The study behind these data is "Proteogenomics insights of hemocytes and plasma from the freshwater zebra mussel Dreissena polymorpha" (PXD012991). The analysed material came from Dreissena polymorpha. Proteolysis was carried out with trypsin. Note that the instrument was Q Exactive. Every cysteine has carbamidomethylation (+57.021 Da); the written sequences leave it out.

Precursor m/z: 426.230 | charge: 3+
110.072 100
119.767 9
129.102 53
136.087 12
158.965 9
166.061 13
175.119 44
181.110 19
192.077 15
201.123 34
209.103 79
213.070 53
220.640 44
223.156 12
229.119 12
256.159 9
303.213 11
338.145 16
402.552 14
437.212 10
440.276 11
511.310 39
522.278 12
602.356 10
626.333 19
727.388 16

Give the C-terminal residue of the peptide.
R (arginine).

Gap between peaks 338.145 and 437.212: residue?
The observed gap, 99.067, agrees with the residue mass of valine (V), 99.068.

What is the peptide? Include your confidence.
AHEVLTDAHKR
Assignment confidence: 99%

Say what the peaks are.
ion	m/z
immonium H	110.072
b2	209.103
y3 2+	220.640
y1	175.119
y4	511.310
int(EV-CO)	201.123
a2	181.110
y5	626.333
b3	338.145
y6	727.388
y10 3+	402.552
int(EV)	229.119
y3	440.276
y2	303.213
b4	437.212
y4 2+	256.159